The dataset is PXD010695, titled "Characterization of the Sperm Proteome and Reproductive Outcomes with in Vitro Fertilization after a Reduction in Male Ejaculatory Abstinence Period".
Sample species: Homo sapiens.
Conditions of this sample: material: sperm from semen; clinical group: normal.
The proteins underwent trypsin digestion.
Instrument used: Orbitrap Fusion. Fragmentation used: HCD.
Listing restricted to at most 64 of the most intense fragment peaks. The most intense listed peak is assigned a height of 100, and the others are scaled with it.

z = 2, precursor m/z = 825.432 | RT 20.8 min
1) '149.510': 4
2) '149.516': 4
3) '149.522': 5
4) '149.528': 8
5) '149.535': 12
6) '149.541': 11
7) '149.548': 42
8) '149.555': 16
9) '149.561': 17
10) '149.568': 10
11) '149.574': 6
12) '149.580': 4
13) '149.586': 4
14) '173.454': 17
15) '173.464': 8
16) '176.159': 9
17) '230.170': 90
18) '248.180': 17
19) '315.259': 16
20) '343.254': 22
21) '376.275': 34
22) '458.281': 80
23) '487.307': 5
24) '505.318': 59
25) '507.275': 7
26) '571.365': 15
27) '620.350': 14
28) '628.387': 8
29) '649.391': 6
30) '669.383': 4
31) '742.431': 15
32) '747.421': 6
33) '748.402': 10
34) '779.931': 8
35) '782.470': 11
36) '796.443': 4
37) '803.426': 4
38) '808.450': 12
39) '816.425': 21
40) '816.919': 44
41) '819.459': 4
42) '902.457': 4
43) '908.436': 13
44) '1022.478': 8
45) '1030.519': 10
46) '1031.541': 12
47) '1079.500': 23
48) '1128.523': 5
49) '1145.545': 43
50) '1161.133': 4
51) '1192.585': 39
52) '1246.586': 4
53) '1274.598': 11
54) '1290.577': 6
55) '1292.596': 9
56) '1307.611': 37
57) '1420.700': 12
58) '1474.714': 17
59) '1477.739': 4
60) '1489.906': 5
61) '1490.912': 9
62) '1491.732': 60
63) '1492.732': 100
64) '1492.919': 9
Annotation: 230.170 intact tag; 315.259 a1; 343.254 b1; 376.275 y1; 458.281 b2; 487.307 y2-H2O; 505.318 y2; 571.365 b3; 620.350 y3; 628.387 b4; 742.431 b5; 748.402 y4; 816.425 precursor-H2O++; 816.919 precursor-NH3++; 902.457 b6; 908.436 y5; 1022.478 y6; 1030.519 b7; 1079.500 y7; 1128.523 b8-NH3; 1145.545 b8; 1192.585 y8; 1246.586 a9; 1274.598 b9; 1290.577 y9-NH3; 1307.611 y9
Putative peptide: (tmt)-IDLGNC(cam)QDEK(tmt)
How sure: confident
Next best: -
Modified residues: a TMT 6/10/11-plex tag on the N-terminus, carbamidomethylation on C6 and a TMT 6/10/11-plex tag on K10
Calculated mass: 1648.8496 Da
Intensity explained: 56%
Measured neutral mass: 1648.849 Da